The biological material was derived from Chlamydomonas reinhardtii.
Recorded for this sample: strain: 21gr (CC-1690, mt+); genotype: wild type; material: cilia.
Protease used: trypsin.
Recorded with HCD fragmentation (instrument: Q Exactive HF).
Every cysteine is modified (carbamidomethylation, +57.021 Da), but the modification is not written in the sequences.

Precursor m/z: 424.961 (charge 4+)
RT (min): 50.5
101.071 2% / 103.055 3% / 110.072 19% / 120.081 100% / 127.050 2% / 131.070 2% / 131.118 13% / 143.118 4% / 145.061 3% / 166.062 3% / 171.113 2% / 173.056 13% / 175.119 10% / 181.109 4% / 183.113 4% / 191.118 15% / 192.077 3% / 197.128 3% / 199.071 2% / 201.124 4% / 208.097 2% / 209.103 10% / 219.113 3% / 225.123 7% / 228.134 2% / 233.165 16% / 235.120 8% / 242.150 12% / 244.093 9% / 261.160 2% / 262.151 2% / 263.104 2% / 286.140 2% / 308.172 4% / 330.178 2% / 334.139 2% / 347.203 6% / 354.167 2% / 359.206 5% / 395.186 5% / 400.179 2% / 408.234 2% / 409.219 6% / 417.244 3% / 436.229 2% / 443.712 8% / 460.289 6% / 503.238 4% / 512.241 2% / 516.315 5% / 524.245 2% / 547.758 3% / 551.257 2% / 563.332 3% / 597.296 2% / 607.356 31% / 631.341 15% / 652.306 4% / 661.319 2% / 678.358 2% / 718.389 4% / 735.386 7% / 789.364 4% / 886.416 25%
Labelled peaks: y1 +R (175.119), y2 +S (262.151), y3 +F (409.219), y4 +D (524.245), y5 +Q (652.306), y6 +H (789.364), y6++ (395.186), y7 +P (886.416), y7++ (443.712), y8++ +H (512.241), y9++ +A (547.758), y10++ +V (597.296), y12++ +GA (661.319), b2 +FL (261.160), y8-H2O++ (503.238), a2 (233.165), int(AV-CO) (143.118), int(DG-CO) (145.061), int(AV) (171.113), int(DG) (173.056), int(AH-CO) (181.109), int(AH) (209.103), int(GAV) (228.134), int(HP) (235.120), int(AVA) (242.150), int(QD) (244.093), int(DF) (263.104), int(LDG) (286.140), int(VAH) (308.172), immonium Q (101.071), immonium H (110.072), immonium F (120.081)
What it could be:
#1 FLDGAVAHPHQDFSR (0.99)
Mods: none
Chemical formula: C76H109N23O22
Cleavages seen: 12 of 14
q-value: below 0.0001
Organism: Chlamydomonas reinhardtii
Observed mass: 1695.815 Da